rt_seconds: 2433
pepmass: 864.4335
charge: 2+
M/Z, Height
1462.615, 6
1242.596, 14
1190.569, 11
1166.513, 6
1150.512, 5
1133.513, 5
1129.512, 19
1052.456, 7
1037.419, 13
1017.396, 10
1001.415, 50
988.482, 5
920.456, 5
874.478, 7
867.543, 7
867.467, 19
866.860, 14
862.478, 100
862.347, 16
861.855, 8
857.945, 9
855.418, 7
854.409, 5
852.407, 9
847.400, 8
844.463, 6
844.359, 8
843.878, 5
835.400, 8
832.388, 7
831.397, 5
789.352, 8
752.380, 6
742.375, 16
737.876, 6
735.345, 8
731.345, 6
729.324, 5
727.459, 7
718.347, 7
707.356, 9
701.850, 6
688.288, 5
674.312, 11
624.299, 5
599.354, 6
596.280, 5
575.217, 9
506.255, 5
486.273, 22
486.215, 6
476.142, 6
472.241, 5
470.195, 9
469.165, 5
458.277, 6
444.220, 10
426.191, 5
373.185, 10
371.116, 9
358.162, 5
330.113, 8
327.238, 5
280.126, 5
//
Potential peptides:
1. MLAGLLKPDDTEGPDR: very strong, 99%
Precursor error: -2.0 ppm | Bonds covered: 8 of 15 | Protein match: ABC transporter E family member 2 (ABCE2, Q8LPJ4) | Location: 393-408 | Precursor neutral mass: 1726.852 Da
Assignments: 373.185 [b4]; 444.220 [y4]; 458.277 [a5]; 486.273 [b5]; 599.354 [b6]; 674.312 [y6]; 727.459 [b7]; 742.375 [y14²⁺]; 789.352 [y7]; 855.418 [prec-H2O²⁺]; 1001.415 [y9]; 1129.512 [y10]; 1242.596 [y11]

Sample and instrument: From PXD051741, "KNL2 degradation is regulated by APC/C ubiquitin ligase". The biological material was derived from Arabidopsis thaliana. The sample: extract: IgG bead affinity purification, in-gel tryptic digest. The protein sample was treated with trypsin for digestion. Spectra from maXis.